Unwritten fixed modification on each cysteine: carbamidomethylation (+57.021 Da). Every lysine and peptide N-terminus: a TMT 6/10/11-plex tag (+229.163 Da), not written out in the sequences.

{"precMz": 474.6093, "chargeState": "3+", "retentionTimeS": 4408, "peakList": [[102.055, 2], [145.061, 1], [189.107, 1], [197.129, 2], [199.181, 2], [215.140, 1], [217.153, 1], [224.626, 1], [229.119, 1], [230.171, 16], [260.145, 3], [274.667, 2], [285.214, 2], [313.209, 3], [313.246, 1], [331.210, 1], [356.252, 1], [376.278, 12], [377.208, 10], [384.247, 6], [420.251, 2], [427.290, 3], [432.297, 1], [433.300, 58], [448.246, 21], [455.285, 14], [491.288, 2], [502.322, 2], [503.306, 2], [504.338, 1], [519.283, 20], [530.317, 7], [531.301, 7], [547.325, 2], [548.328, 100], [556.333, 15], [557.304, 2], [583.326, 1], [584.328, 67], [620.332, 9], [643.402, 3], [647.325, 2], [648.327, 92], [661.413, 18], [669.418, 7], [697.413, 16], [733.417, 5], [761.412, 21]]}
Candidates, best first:
#1 M(ox)AAEILN(deam)GK, probability 99%
Theoretical neutral mass: 1420.8001 Da
Precursor error: +4.2 ppm
Matched intensity: 90%
Observed mass: 1420.806 Da
Order not shown by the fragments: none
Marked peaks:
mz,ion
102.055,Imm-E
217.153,y2++
229.119,internal-LN(deam)
230.171,cleaved tag
274.667,y3++
331.210,y4++
376.278,y1
377.208,b1
384.247,b2-CH4SO
420.251,a2
433.300,y2
448.246,b2
455.285,b3-CH4SO
491.288,a3
519.283,b3
530.317,y3-H2O
531.301,y3-NH3
548.328,y3
584.328,b4-CH4SO
620.332,a4
643.402,y4-H2O
648.327,b4
661.413,y4
697.413,b5-CH4SO
733.417,a5
761.412,b5

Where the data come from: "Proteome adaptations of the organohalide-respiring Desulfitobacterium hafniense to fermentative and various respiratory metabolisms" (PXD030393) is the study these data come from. The analysed material came from Desulfitobacterium hafniense DCB-2. Sample details: strain: DCB-2; material: cells; extract: OFF-Gel peptide fraction; fraction: 01. Proteolytic enzyme: trypsin. MS instrument: Orbitrap Fusion Lumos | fragmentation: HCD.